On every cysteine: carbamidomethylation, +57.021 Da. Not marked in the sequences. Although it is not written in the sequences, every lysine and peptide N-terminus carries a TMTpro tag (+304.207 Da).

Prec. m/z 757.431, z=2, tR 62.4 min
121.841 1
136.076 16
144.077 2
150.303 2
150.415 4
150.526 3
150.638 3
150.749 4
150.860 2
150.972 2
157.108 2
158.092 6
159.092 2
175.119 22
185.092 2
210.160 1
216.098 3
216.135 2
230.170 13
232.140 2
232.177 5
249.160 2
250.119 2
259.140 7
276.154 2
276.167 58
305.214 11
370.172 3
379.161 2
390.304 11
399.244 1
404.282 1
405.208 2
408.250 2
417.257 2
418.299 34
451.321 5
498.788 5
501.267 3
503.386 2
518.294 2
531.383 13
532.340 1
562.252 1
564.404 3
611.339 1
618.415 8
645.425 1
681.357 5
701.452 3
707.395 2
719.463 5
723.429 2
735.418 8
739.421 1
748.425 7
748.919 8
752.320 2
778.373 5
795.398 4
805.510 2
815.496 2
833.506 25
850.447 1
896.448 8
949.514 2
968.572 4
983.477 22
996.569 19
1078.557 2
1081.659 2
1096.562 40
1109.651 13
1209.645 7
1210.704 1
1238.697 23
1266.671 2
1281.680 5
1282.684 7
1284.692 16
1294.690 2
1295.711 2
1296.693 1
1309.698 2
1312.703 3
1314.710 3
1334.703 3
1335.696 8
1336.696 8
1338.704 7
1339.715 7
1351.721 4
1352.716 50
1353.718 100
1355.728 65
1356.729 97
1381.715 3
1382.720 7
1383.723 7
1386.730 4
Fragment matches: 136.076 -> Y immonium, 157.108 -> y1-H2O, 158.092 -> y1-NH3, 175.119 -> y1, 216.098 -> TN internal, 259.140 -> y2-NH3, 276.167 -> y2, 305.214 -> whole tag, 379.161 -> TNY internal, 390.304 -> a1, 405.208 -> y3, 418.299 -> b1, 501.267 -> y4-NH3, 503.386 -> a2, 518.294 -> y4, 531.383 -> b2, 618.415 -> b3, 681.357 -> y5, 701.452 -> b4-H2O, 719.463 -> b4, 748.425 -> precursor-H2O++, 748.919 -> precursor-NH3++, 778.373 -> y6-NH3, 795.398 -> y6, 805.510 -> a5, 815.496 -> b5-H2O, 833.506 -> b5, 896.448 -> y7, 968.572 -> a6, 983.477 -> y8, 996.569 -> b6, 1078.557 -> y9-H2O, 1081.659 -> a7, 1096.562 -> y9, 1109.651 -> b7, 1210.704 -> a8, 1238.697 -> b8
Candidates, best first:
1) LLSTNYLETR, confident
PTMs: only the fixed ones
Calculated mass: 1512.8472 Da
Matched intensity: 44%
Protein match: LETM1 domain-containing protein 1 (Letmd1, Q924L1)
Precursor neutral mass: 1512.847 Da
Cleavage: one end was not made by the enzyme

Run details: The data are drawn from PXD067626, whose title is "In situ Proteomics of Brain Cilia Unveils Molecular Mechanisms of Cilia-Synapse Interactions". The biological source of the sample is Mus musculus. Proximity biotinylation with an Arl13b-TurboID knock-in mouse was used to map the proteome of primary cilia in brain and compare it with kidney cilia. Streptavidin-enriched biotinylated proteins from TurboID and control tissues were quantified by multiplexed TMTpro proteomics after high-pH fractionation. Conditions of this sample: extract: streptavidin-enriched biotinylated proteins; fraction: fraction 7. The proteins had been digested by trypsin. Fragmentation was done with HCD.